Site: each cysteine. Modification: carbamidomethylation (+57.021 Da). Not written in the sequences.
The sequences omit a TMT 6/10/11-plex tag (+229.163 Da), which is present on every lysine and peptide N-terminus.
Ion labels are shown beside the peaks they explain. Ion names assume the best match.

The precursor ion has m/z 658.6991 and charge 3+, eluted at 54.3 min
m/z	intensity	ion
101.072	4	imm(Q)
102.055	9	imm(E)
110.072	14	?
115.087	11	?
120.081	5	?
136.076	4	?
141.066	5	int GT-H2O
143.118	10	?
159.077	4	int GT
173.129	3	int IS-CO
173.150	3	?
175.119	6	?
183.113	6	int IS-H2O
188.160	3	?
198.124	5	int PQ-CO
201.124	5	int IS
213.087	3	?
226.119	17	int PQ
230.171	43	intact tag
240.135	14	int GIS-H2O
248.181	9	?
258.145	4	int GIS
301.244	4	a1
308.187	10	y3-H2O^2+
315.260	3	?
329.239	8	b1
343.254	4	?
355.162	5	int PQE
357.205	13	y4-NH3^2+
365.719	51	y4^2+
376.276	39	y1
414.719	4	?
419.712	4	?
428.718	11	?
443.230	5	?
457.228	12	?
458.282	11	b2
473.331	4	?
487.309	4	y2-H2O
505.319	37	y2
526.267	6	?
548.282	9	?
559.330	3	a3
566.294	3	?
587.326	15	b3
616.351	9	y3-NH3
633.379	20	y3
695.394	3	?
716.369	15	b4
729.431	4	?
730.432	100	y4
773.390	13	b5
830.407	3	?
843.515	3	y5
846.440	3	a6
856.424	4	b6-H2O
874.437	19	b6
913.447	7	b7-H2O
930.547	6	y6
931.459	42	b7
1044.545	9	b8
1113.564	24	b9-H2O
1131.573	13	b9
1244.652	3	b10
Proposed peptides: {"VEEEGTGISLPQEK": 0.99}
Precursor mass error: +1.6 ppm | From protein: Alpha-2-macroglobulin (LOC100699086, I3J8W9) | Measured neutral mass: 1973.075 Da | Order taken from the database: none

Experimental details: Species: Oreochromis niloticus niloticus. Sample conditions: fraction: 5. Cleavage enzyme: trypsin. How were the spectra acquired? On Q Exactive, using HCD.